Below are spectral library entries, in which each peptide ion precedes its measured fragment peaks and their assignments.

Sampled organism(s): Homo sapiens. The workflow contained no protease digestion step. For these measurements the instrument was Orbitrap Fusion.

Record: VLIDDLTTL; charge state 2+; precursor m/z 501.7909
86.097 100 imm L/I
132.102 53 y(1)
185.165 45 a(2)
187.144 7
199.181 6
201.124 8 internal ID-CO
203.103 5 internal TT
213.160 40 b(2)
215.139 8 y(2)-H2O
229.118 8 internal ID
233.150 61 y(2)
298.176 13
334.198 10 y(3)
344.145 31 internal IDD
427.183 16
429.235 6
441.271 5 b(4)
443.215 8
445.193 6 internal DDLT
457.230 13 internal LIDD
526.251 6
540.268 6
556.299 20 b(5)
639.336 9
641.315 14
657.346 10
669.382 18 b(6)
740.384 6
752.419 29 b(7)-H2O
754.397 31
770.430 28 b(7)
772.409 9 y(7)-H2O
790.419 13 y(7)
835.456 23
853.467 90 b(8)-H2O
871.477 29 b(8)
940.535 6
966.552 68
984.562 28
1002.573 8 precursor
Probability correct: 99%